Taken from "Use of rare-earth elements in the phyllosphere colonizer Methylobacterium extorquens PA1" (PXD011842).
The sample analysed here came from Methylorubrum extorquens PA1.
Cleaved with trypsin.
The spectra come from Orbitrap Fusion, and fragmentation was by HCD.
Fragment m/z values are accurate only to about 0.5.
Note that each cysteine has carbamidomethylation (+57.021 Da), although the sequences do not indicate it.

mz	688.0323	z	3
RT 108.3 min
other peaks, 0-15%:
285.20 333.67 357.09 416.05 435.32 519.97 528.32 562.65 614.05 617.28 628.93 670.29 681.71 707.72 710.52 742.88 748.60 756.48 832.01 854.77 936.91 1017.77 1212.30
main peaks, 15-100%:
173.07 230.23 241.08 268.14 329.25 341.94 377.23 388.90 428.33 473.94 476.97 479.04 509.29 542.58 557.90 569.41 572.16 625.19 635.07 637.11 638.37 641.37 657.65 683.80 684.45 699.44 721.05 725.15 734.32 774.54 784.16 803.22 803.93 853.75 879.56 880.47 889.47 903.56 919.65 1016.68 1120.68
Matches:
* ATIATGVGFLDHMLELFAR	almost certain, 99%
Explained intensity: 31%; Measured neutral mass: 2061.075 Da
Peak identities: 725.15 (y12(2+)), 635.07 (y5), 853.75 (y15(2+)), 879.56 (y7), 657.65 (b13(2+)), 173.07 (b2), 803.22 (y14(2+)), 1016.68 (y8), 268.14 (b3-H2O), 774.54 (y13(2+)), 329.25 (a4), 1017.77 (y8 13C), 748.60 (y6), 617.28 (y5-H2O), 357.09 (b4)